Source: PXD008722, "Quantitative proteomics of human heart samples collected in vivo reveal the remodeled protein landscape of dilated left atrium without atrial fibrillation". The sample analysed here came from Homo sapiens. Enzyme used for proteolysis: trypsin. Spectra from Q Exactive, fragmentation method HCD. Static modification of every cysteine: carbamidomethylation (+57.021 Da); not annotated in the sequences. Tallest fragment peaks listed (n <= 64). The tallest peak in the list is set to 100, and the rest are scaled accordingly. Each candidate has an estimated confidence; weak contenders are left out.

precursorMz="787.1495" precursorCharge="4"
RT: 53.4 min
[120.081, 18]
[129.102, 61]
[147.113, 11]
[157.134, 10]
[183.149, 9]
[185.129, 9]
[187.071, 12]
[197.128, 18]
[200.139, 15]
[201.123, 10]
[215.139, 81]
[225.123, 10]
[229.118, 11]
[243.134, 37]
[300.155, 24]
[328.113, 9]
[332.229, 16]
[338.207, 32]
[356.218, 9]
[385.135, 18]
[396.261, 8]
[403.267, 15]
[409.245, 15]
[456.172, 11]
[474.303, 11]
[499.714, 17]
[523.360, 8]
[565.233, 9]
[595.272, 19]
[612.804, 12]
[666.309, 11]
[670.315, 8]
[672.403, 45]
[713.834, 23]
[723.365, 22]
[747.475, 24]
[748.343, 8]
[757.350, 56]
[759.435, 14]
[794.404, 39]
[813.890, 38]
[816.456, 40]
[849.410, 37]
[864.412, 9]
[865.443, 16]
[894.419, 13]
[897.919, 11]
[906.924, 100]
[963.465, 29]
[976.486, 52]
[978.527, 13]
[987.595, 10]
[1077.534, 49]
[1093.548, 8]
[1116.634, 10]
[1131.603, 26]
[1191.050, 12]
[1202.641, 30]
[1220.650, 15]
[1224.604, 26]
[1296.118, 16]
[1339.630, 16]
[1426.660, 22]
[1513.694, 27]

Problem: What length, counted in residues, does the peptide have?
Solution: 31 amino acid residues.

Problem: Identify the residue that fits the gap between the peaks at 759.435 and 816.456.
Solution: The spacing of 57.021 matches glycine (G), whose residue mass is 57.021.

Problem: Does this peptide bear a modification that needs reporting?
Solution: None.

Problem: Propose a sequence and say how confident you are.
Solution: ELLAKPIGPDDAIDALSSDFTCGSPTAAGKK, 0.99

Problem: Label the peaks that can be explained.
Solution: {"147.11": "y1", "332.23": "y3", "403.27": "y4", "474.30": "y5", "672.40": "y7", "759.44": "y8", "816.46": "y9", "976.49": "y10", "1077.53": "y11", "1224.60": "y12", "612.80": "y12²⁺", "1339.63": "y13", "670.32": "y13²⁺", "1426.66": "y14", "713.83": "y14²⁺", "1513.69": "y15", "757.35": "y15²⁺", "813.89": "y16²⁺", "849.41": "y17²⁺", "906.92": "y18²⁺", "963.47": "y19²⁺", "1191.05": "y24²⁺", "1296.12": "y26²⁺", "864.41": "y26³⁺", "243.13": "b2", "356.22": "b3", "1220.65": "b12", "129.10": "y1-H2O", "748.34": "y15-H2O²⁺", "897.92": "y18-H2O²⁺", "225.12": "b2-H2O", "338.21": "b3-H2O", "409.25": "b4-H2O", "747.48": "b7-H2O", "1131.60": "b11-H2O", "1202.64": "b12-H2O", "215.14": "a2", "157.13": "internal LA-CO", "185.13": "internal LA", "187.07": "internal DA", "200.14": "internal AK", "201.12": "internal LS", "229.12": "internal ID", "300.16": "internal DAI", "328.11": "internal PDD", "385.14": "internal GPDD", "396.26": "internal KPIG", "595.27": "internal PIGPDD", "120.08": "Imm-F"}